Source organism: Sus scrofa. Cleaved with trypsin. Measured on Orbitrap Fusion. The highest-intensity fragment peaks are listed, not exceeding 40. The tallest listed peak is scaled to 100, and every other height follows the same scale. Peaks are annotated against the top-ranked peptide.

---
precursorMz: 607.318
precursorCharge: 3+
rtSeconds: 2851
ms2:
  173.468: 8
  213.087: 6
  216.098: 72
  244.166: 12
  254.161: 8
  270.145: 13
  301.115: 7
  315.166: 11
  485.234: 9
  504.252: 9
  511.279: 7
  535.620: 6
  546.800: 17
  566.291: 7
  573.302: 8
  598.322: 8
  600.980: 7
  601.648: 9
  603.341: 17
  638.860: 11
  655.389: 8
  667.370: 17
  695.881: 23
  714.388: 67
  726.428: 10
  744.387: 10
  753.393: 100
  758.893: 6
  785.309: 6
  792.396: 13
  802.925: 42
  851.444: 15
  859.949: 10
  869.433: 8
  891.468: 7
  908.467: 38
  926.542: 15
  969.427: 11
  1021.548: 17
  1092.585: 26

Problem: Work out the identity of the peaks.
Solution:
753.39: y(17)++
216.10: b(2)
714.39: y(8)
802.93: y(18)++
908.47: y(10)
1092.59: y(12)
695.88: y(16)++
1021.55: y(11)
603.34: y(13)++
667.37: y(15)++
546.80: y(12)++
851.44: y(9)
315.17: b(3)
638.86: y(14)++
744.39: y(17)-H2O++
859.95: y(19)++
601.65: prec-NH3+++
504.25: y(6)
511.28: y(11)++
301.12: N(deam)GGA internal
535.62: y(18)+++

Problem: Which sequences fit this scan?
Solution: TNVN(deam)GGAIALGHPLGGSGAR
Probability: 0.99